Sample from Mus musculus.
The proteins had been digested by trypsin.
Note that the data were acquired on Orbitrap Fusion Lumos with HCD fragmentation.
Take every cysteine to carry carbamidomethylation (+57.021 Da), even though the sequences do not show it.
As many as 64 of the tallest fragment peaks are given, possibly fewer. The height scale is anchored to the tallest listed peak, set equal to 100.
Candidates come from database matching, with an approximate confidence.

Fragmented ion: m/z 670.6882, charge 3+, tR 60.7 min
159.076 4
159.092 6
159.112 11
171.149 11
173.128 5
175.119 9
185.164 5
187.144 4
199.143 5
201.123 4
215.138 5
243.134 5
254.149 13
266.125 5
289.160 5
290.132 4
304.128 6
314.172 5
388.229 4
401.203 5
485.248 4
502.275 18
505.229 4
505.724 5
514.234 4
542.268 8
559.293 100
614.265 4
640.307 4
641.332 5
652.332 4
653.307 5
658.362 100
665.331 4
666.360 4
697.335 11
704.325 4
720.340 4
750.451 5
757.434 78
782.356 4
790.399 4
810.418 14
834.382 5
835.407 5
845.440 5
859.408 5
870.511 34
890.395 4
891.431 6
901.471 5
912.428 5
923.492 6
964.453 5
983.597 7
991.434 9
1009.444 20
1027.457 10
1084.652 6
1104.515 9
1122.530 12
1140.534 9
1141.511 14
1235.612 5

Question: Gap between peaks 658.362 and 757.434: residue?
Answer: The step is 99.072; valine (V) has residue mass 99.068 and matches it.

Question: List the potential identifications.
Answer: {"ASIESTSSYTLLVVGNVNR": "99%"}

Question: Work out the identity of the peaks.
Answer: 159.076 b2; 171.149 internal VV-CO; 173.128 internal SI-CO; 175.119 y1; 187.144 internal TL-CO; 199.143 internal VV; 201.123 internal SI; 215.138 internal TL; 243.134 internal IE; 254.149 b3-H2O; 289.160 y2; 388.229 y3; 401.203 b4; 485.248 y4-NH3; 502.275 y4; 542.268 y5-NH3; 559.293 y5; 641.332 y6-NH3; 658.362 y6; 757.434 y7; 870.511 y8; 983.597 y9; 1009.444 b10-H2O; 1027.457 b10; 1084.652 y10; 1122.530 b11-H2O; 1140.534 b11; 1235.612 b12-H2O

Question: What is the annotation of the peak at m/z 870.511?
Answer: Peak m/z 870.511 -> y8: the last 8 residues (LVVGNVNR), charge 1+.

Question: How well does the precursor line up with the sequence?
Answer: We calculate m/z 670.6883, so the error is -0.1 ppm.